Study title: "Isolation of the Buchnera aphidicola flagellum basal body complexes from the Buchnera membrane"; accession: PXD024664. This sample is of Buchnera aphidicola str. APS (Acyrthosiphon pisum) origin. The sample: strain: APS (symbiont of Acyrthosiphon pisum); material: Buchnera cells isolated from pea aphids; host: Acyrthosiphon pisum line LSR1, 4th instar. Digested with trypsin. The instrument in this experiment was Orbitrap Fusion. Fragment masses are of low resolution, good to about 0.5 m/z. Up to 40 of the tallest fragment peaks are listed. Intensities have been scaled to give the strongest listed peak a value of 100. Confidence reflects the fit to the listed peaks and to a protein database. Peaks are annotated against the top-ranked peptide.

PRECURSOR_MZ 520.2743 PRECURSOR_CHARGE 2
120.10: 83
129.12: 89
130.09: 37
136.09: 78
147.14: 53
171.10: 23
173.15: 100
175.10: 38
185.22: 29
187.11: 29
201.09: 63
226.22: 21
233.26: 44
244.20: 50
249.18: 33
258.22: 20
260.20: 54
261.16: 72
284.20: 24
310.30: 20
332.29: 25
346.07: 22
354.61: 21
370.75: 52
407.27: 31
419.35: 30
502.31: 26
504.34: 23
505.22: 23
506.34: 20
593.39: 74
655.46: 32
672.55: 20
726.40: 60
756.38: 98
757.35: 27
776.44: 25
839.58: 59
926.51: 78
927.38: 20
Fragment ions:
* 129.12 = y1-H2O
* 136.09 = imm Y
* 147.14 = y1
* 171.10 = b2
* 258.22 = y2-NH3
* 284.20 = b3
* 332.29 = y3
* 419.35 = y4 or a4
* 506.34 = y5
* 593.39 = y6
* 756.38 = y7
* 757.35 = y7 M+1
* 926.51 = y9
* 927.38 = y9 M+1
Peptide: IGIYSSSGQK
Confidence in the match: very high, 99%
Mods: none; Formula: C45H74N12O16; Mass error: -0.5 ppm; Precursor neutral mass: 1038.534 Da; Residues the ladder does not order: G8-Q9